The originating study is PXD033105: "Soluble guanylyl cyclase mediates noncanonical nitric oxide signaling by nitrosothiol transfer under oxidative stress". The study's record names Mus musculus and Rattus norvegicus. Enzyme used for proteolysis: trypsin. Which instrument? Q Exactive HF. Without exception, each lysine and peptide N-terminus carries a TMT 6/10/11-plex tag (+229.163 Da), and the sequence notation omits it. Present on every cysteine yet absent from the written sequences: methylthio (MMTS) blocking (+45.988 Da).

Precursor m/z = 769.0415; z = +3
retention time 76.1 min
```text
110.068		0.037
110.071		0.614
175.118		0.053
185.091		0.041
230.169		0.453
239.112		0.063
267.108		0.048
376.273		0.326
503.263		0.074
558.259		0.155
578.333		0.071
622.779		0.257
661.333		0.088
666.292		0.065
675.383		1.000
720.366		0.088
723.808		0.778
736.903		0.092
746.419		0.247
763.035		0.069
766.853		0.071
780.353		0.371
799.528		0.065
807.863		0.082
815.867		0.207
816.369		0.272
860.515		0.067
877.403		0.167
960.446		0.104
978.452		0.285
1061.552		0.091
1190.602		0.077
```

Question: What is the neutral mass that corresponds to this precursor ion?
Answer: Take the m/z, subtract 1.00728, multiply what remains by 3, and you get 2304.103 Da.

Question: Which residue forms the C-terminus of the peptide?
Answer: Lysine, i.e. K.

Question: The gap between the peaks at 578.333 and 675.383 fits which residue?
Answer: The distance between the peaks is 97.050, which fits the residue mass of proline (P), 97.053.

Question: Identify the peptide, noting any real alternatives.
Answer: GSETGSETHESDLAPSDK
Probability: 0.99

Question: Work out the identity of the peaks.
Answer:
675.383 → y4
723.808 → b12^2
110.071 → Imm-H
230.169 → intact tag
780.353 → b13^2
376.273 → y1
978.452 → b8
816.369 → b14^2 13C
622.779 → b10^2
746.419 → y5
815.867 → b14^2
877.403 → b7
558.259 → b9^2
960.446 → b8-H2O
1061.552 → y8
661.333 → b5
1190.602 → y9
503.263 → b3
578.333 → y3
763.035 → precursor-H2O^3
666.292 → b11^2
239.112 → TH internal
267.108 → HE internal
185.091 → PS internal

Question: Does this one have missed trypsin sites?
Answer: Missed sites: 0.

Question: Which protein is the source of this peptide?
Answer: Protein PRRC2A (Prrc2a, Q7TSC1, Mus musculus), residues 1103 to 1120; it is shared, with other genes numbering 2.

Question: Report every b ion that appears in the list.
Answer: b3, b5, b7, b8, b9, b10, b11, b12, b13 and b14.

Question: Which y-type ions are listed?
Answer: y1, y3, y4, y5, y8 and y9.